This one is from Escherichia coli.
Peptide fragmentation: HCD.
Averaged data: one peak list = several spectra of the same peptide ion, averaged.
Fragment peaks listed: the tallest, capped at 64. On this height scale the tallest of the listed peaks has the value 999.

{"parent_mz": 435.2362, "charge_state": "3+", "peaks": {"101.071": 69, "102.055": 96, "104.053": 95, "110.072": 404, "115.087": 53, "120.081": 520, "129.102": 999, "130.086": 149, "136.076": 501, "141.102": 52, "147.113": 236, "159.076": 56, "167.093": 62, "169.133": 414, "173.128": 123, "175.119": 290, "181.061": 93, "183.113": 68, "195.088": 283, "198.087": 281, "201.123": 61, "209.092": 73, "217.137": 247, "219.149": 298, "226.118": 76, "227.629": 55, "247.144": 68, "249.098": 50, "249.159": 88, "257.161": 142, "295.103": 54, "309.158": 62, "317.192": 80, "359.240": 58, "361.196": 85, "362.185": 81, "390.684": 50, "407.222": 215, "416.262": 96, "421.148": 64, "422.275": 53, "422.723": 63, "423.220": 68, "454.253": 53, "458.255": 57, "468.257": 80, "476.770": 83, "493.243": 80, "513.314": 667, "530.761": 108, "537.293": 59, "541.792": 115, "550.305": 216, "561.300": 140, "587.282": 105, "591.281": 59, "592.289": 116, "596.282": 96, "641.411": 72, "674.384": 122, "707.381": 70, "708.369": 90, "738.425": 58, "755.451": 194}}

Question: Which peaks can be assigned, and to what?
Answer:
175.119	y1
359.240	y3
416.262	y4
513.314	y5
257.161	y5^2
641.411	y6
755.451	y7
247.144	b2
738.425	y7-17
219.149	a2
226.118	int(PGA)
104.053	imm. M
120.081	imm. F

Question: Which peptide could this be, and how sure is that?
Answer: VFNM(cam)NKPGALR
ID confidence: 98%

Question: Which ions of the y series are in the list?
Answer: y1, y3, y4, y5, y6 and y7.

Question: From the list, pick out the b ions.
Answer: b2.